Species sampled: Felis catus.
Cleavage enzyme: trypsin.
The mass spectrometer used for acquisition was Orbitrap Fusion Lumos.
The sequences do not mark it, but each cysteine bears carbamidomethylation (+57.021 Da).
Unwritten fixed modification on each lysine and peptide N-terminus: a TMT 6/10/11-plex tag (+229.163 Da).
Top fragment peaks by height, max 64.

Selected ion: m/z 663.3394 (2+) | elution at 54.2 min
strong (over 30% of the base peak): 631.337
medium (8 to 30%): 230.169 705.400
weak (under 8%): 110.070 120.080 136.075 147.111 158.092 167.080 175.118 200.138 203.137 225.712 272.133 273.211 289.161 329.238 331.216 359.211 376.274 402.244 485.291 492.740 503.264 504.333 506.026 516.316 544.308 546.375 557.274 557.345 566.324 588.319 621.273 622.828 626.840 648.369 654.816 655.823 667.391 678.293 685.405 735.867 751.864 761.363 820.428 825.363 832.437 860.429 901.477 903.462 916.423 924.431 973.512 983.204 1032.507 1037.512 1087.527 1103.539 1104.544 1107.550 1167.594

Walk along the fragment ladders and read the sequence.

The neutral mass is 1324.664 Da for the 2+ precursor at m/z 663.3394.

Reading from the C-terminal end, the y series starts at water plus a proton (19.018):
y1 175.118: +156.100 = R
y2 289.161: +114.043 = N
y3 402.244: +113.083 = L/I
y 705.400: +303.156 = possibly F + R, or M(+15.99) + R (order not shown)
y 820.428: +115.028 = D
Subtracting the last y ion from MH+: 505.24 = possibly E + M(+15.99), after taking off the terminal +229.16 (order not shown)

In the b series, reading runs from the N-terminus and begins at a proton (1.007):
b1 359.211: +358.204 = E with the terminal +229.16
b3 621.273: +262.062 = possibly D + M(+15.99), or M + M (order not shown)
b4 678.293: +57.020 = G
b5 825.363: +147.070 = F
b6 924.431: +99.068 = V
b7 1037.512: +113.081 = L/I
From the last b ion to the whole peptide (MH+ - H2O): 270.15 = possibly N + R (order not shown)

Given the precursor mass, the b ion at 359.211 and the y ion at 820.428 break bonds that are 147.04 apart: M(+15.99)

Match: EM(+15.99)DGFVLNR, calculated mass 1324.665 Da. Telling L from I takes more than these masses.

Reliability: 99%
Ion assignments:
| m/z | ion |
|---|---|
| 120.080 | immonium F |
| 158.092 | y1-17 |
| 175.118 | y1 |
| 230.169 | cleaved tag |
| 272.133 | y2-17 |
| 289.161 | y2 |
| 331.216 | a1 |
| 359.211 | b1 |
| 402.244 | y3 |
| 557.274 | b3-64 |
| 621.273 | b3 |
| 631.337 | precursor-64(2+) |
| 678.293 | b4 |
| 705.400 | y6 |
| 761.363 | b5-64 |
| 820.428 | y7 |
| 825.363 | b5 |
| 860.429 | b6-64 |
| 903.462 | y8-64 |
| 924.431 | b6 |
| 973.512 | b7-64 |
| 1037.512 | b7 |